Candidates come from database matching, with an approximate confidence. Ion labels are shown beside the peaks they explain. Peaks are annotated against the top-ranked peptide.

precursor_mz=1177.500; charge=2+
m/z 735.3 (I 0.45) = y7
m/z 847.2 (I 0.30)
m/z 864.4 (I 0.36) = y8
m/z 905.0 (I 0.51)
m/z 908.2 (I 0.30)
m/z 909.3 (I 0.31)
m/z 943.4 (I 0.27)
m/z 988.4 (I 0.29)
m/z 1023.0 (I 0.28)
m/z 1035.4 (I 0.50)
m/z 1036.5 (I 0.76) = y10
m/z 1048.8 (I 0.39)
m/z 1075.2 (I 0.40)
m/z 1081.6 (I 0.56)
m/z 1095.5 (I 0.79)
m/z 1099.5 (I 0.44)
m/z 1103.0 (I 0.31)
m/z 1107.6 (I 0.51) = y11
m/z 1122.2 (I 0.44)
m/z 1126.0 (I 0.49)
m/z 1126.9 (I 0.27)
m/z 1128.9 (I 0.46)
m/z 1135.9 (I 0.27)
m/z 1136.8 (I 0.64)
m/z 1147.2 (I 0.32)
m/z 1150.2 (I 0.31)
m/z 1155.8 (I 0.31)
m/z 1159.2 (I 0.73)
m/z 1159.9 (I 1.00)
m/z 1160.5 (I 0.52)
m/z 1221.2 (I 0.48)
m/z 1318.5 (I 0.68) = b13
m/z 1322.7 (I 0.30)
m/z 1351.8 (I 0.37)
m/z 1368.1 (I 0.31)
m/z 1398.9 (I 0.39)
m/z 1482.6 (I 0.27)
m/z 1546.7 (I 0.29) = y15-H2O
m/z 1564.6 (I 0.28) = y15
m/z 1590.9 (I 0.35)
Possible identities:
- AEANSDAMDVENAATEAETGTEK (prob. 90%)
Calculated mass: 2352.9863 Da; Observed mass: 2352.985 Da

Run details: Protease: trypsin. Precursors were fragmented using CID. MS2 resolution: low (0.5 m/z tolerance).